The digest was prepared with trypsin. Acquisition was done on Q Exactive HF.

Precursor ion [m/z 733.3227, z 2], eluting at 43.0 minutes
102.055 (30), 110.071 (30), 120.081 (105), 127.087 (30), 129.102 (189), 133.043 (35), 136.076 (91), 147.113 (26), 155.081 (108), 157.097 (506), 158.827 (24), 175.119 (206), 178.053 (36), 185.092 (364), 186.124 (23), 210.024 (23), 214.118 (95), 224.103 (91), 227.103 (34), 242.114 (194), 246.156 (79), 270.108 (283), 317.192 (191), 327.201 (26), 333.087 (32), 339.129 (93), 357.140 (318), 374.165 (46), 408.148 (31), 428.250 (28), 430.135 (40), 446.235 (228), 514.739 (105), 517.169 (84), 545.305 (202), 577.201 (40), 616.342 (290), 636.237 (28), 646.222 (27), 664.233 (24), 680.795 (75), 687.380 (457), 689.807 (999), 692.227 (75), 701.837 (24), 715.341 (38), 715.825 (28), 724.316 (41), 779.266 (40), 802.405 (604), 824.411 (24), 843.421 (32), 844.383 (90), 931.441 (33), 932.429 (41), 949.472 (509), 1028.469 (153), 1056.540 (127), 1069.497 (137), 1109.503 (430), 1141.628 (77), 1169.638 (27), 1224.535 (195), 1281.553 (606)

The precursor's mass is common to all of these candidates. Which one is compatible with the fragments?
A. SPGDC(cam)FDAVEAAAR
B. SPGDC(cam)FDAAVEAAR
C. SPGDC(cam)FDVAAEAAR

Answer: B
Matched b and y ions by option: 17 for A, 19 for B and 17 for C.

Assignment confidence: confident
Identified fragments:
ion	m/z
y13²⁺	689.807
y12	1281.553
y8	802.405
y9	949.472
a2	157.097
y7	687.380
y10	1109.503
b2	185.092
b4	357.140
y6	616.342
int PGD	270.108
y4	446.235
y1	175.119
y5	545.305
y11	1224.535
b3	242.114
y3	317.192
int PG	155.081
imm F	120.081
a3	214.118
b4-H2O	339.129
b3-H2O	224.103
b5	517.169
y2	246.156
y13-H2O²⁺	680.795
p-H2O²⁺	724.316
int PGDC(cam)	430.135
b7	779.266
imm C(cam)	133.043
int GDC(cam)	333.087
int PG-CO	127.087
imm E	102.055
b6-H2O	646.222
b6	664.233